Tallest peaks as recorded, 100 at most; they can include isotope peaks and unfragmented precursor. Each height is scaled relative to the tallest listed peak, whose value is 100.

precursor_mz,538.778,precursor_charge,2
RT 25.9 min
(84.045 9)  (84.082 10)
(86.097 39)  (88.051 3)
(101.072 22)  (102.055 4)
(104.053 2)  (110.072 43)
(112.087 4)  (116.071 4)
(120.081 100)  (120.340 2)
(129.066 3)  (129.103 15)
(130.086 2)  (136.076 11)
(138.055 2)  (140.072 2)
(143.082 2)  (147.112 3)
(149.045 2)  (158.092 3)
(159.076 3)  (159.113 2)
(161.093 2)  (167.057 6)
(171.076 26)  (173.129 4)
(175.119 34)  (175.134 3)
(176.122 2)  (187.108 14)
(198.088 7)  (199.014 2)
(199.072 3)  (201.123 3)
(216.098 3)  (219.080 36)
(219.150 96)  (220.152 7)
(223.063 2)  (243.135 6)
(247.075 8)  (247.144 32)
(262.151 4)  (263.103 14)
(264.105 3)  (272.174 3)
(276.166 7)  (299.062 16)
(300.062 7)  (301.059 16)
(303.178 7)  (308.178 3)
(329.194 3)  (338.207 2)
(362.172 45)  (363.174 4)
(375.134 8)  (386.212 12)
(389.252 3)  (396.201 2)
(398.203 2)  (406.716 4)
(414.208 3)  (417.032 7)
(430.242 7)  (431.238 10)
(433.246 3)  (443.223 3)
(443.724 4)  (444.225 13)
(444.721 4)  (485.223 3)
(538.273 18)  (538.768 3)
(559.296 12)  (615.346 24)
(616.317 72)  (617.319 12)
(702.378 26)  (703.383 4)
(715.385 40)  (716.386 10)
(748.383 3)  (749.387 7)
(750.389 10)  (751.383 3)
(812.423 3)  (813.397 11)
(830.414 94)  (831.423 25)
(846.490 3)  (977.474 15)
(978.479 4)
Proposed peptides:
* VFDVGQQQR (confidence 0.99)
Formula: C46H73N15O15; Bonds covered: 8 of 8; Protein: Nicotinate phosphoribosyltransferase (pncB, A1B0C0); Protein positions: 422-430; Species: Paracoccus denitrificans; Observed mass: 1075.541 Da; Residues whose order the peaks leave open: none
Ions assigned: 175.12 is y1 +R; 303.18 is y2 +Q; 431.24 is y3 +Q; 559.30 is y4 +Q; 616.32 is y5 +G; 715.39 is y6 +V; 830.41 is y7 +D; 977.47 is y8 +F; 247.14 is b2 +VF; 362.17 is b3 +D; 158.09 is y1-17; 414.21 is y3-17; 219.15 is a2; 263.10 is internal FD; 84.05 is Q-17 immonium; 101.07 is Q immonium; 112.09 is R-17 immonium; 120.08 is F immonium; 176.12 is y1 M+1; 220.15 is a2 M+1; 264.11 is internal FD M+1; 363.17 is b3 M+1; 617.32 is y5 M+1; 716.39 is y6 M+1; 831.42 is y7 M+1; 978.48 is y8 M+1

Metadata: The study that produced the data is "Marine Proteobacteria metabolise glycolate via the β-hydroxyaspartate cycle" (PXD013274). The origin of the sample is Paracoccus denitrificans PD1222. Experimental condition: strain: PD1222; material: cells; time: mid-exponential phase; extract: SDS lysate, tryptic peptides (SP3). Proteolytic enzyme: trypsin. Instrument | Q Exactive.